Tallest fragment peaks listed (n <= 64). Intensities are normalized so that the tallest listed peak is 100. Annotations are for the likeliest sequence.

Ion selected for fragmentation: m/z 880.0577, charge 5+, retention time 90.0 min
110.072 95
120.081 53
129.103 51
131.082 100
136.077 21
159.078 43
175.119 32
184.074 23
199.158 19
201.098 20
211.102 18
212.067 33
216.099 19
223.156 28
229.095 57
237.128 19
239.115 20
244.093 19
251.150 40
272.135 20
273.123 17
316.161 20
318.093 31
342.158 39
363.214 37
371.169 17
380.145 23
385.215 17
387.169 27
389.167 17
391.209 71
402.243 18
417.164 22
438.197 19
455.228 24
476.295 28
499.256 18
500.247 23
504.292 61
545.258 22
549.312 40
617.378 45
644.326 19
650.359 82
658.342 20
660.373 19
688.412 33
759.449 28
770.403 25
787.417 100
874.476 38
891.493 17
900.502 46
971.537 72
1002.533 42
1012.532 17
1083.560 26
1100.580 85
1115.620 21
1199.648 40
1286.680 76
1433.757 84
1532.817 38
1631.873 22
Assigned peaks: y(1) (175.119), y(3) (402.243), y(4) (549.312), y(5) (650.359), y(6) (787.417), y(7) (900.502), y(8) (971.537), y(9) (1100.580), y(10) (1199.648), y(11) (1286.680), y(12) (1433.757), y(13) (1532.817), y(14) (1631.873), b(2) (159.078), b(5) (500.247), y(2)-17 (272.135), y(3)-17 (385.215), y(9)-17 (1083.560), a(2) (131.082), internal-NT (216.099), internal-HI-28 (223.156), internal-HT (239.115), internal-DQ (244.093), internal-HI (251.150), internal-SDD (318.093), internal-TYD (380.145), internal-PGVH (391.209), internal-PGVHI (504.292), internal-PGVHIL (617.378), immonium H (110.072), immonium F (120.081), immonium Y (136.077)
Match: SANNLPGVHILAADQLNTYDVLKSDDVVFSVEALHTFINR [high]
Molecular formula: C196H307N53O62; Mass error: +0.5 ppm; Bond coverage: 15 of 39; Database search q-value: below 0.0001; Protein match: Large ribosomal subunit protein uL4 (rplD, Q8NT08); Protein positions: 169-208; Species: Corynebacterium glutamicum; Observed mass: 4395.252 Da; Stretches of unproven order: S1-A2, N3-L5, P6-D26, I38-N39

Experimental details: Taxonomy: Corynebacterium glutamicum ATCC 13032. Conditions of this sample: strain: ATCC 13032; genotype: wild type; material: cells; medium: glucose minimal medium; time: late exponential phase; treatment: regular iron; dose: 36 µM iron. The digestion used trypsin. Instrument for these spectra: TripleTOF 6600.